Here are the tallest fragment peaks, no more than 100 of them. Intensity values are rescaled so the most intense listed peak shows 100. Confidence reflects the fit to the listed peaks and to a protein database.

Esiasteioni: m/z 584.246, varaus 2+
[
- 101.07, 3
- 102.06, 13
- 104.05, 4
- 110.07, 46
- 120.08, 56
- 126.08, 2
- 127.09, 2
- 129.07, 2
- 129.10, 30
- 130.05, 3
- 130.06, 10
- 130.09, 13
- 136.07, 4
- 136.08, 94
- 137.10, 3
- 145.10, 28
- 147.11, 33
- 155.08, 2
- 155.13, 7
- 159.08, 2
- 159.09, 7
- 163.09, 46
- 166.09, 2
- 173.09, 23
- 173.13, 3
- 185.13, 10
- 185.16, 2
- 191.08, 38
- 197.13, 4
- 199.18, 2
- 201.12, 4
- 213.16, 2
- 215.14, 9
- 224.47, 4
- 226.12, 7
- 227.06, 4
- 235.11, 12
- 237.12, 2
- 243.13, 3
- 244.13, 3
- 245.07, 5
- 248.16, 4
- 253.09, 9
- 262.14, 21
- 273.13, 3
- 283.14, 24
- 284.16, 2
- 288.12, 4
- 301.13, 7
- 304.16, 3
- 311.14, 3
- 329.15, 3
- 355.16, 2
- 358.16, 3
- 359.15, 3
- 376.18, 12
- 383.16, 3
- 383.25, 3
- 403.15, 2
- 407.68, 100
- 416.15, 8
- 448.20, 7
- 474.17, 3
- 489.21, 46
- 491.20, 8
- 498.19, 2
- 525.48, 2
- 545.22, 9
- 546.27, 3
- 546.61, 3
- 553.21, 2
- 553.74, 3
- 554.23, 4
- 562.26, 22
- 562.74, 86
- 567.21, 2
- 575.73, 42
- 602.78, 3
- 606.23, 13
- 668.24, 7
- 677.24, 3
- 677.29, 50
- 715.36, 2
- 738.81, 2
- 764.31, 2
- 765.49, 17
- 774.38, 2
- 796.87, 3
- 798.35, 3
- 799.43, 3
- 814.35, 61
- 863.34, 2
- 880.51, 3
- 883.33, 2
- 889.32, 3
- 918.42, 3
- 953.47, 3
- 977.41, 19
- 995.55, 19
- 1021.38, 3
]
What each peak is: 147.11 y1 +K, 262.14 y2 +D, 376.18 y3 +N, 562.26 y4 +W, 677.29 y5 +D, 814.35 y6 +H, 407.68 y6^2+, 977.41 y7 +Y, 489.21 y7^2+, 191.08 b1 +(+43.01)-F, 491.20 b3 +YH, 606.23 b4 +D, 1021.38 b7 +WND, 129.10 y1-18, 130.09 y1-17, 244.13 y2-18, 359.15 y3-17, 889.32 b6-17, 163.09 a1, 575.73 prec-17^2+, 253.09 internal HD, 273.13 internal YH-28, 301.13 internal YH, 416.15 internal YHD, 553.21 internal HDWN, 110.07 H immonium, 120.08 F immonium, 136.08 Y immonium, 159.09 W immonium
Peptide matches:
1) (+43.01)-FYHDWNDK [0.99]
Modifications: carbamylation on the N-terminus | Theoretical neutral mass: 1166.4781 Da | Bond coverage: 7 of 7 | From protein: Obg-like ATPase 1 (OLA1, Q9NTK5) | Order not shown by the fragments: none

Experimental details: Species sampled: Homo sapiens. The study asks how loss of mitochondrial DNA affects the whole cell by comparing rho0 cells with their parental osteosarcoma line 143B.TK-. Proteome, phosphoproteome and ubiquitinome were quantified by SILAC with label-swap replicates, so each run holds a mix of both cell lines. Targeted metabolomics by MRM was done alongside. Experimental condition: material: cells; strain: 143B.TK- and its rho0 derivative (mixed); method: SILAC labelling, Q Exactive; silac mix: rho0 cells versus parental 143B.TK- cells; fraction: pH 3. Protein digestion was performed with trypsin. Dissociation method: HCD.